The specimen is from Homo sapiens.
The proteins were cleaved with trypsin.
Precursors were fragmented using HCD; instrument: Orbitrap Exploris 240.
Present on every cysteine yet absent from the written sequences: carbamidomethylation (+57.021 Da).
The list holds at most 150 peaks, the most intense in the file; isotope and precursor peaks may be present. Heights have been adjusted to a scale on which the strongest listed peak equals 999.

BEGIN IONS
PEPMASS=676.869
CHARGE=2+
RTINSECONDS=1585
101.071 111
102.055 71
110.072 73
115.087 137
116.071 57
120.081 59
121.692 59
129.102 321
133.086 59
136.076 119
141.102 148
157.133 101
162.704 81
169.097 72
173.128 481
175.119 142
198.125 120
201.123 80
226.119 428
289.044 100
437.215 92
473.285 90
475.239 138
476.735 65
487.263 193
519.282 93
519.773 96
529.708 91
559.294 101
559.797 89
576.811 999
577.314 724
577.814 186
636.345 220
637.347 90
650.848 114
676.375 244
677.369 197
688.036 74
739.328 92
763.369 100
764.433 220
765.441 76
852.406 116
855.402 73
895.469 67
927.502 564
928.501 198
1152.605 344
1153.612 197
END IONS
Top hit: TVPQYKYAAGVR (confident, 99%)
Calculated mass: 1351.7248 Da | Bonds covered: 6 of 11 | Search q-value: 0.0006 | Protein: Polyadenylate-binding protein 1 (PABPC1, P11940) | Location: 507-518 | Taxon: Homo sapiens | Precursor neutral mass: 1351.723 Da | Order taken from the database: T1-V2, P3-Q4, A8-V11
Ion assignments:
- Imm-Q, 101.071
- Imm-Y, 136.076
- a2, 173.128
- y1, 175.119
- int. PQ-CO, 198.125
- b2, 201.123
- int. PQ, 226.119
- y5, 473.285
- y9-NH3++, 519.773
- y10++, 576.811
- y10++ M+1, 577.314
- y10++ M+2, 577.814
- y6, 636.345
- y6 M+1, 637.347
- y7, 764.433
- y7 M+1, 765.441
- y8, 927.502
- y8 M+1, 928.501
- y10, 1152.605
- y10 M+1, 1153.612